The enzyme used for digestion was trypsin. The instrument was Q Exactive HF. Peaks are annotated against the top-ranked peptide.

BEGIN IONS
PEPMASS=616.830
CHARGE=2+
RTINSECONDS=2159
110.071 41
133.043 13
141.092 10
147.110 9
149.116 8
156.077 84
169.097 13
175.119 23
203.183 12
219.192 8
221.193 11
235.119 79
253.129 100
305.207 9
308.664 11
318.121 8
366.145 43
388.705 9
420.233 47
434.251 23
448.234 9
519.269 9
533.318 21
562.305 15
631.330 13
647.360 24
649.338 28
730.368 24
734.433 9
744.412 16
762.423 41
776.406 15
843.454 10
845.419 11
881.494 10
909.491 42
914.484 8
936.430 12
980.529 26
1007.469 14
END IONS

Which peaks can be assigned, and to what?
y1 +H (156.077), y2 +P (253.129), b1 +[+304.2054]-E (434.251), b3 +GA (562.305), b4 +S (649.338), b5 +L (762.423), b6 +F (909.491), b7 +A (980.529), y2-18 (235.119), b4-18 (631.330), b5-18 (744.412), a5 (734.433), a6 (881.494), internal AP (169.097), immonium H (110.071)

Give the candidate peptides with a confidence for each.
[+304.2054]-EGASLFAPH
Estimated confidence: 0.99
Competing matches: -

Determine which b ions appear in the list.
b1, b3, b4, b5, b6 and b7.